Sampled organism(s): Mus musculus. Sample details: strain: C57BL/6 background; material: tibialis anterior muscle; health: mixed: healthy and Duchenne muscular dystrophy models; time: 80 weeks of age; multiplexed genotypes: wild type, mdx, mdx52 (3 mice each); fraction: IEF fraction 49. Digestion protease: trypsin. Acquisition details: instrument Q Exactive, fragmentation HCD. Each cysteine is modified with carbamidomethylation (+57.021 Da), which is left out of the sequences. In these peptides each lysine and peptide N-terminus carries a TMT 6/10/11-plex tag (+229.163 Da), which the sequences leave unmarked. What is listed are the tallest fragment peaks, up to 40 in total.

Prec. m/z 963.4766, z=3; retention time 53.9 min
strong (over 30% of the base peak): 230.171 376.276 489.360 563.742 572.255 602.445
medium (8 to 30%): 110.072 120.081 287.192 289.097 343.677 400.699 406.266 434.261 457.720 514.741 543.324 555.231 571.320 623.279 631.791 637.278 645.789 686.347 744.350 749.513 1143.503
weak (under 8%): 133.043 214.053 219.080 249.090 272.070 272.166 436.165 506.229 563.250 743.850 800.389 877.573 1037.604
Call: GFHDNNNDFLTM[Oxidation]AECQFIIK
Confidence in the match: near certain, 99%
PTMs: oxidation on M12; Formula: C122[13C]8H196N30[15N]2O38S2; Theoretical neutral mass: 2887.4039 Da; Precursor error: +1.4 ppm; Protein: Anoctamin-10 (Ano10, Q8BH79); Observed mass: 2887.408 Da
Assignments:
376.276  y(1)
489.360  y(2)
602.445  y(3)
749.513  y(4)
877.573  y(5)
1037.604  y(6)
287.192  b(1)
434.261  b(2)
571.320  b(3)
686.347  b(4)
343.677  b(4)++
800.389  b(5)
400.699  b(5)++
457.720  b(6)++
514.741  b(7)++
1143.503  b(8)
572.255  b(8)++
645.789  b(9)++
506.229  b(7)-NH3++
563.250  b(8)-H2O++
563.742  b(8)-NH3++
637.278  b(9)-NH3++
743.850  b(11)-H2O++
406.266  a(2)
543.324  a(3)
219.080  int. M[Oxidation]A
249.090  int. TM[Oxidation]
289.097  int. CQ
436.165  int. CQF
110.072  Imm-H
120.081  Imm-F
133.043  Imm-C(cam)
230.171  intact tag
744.350  b(11)-H2O++ M+1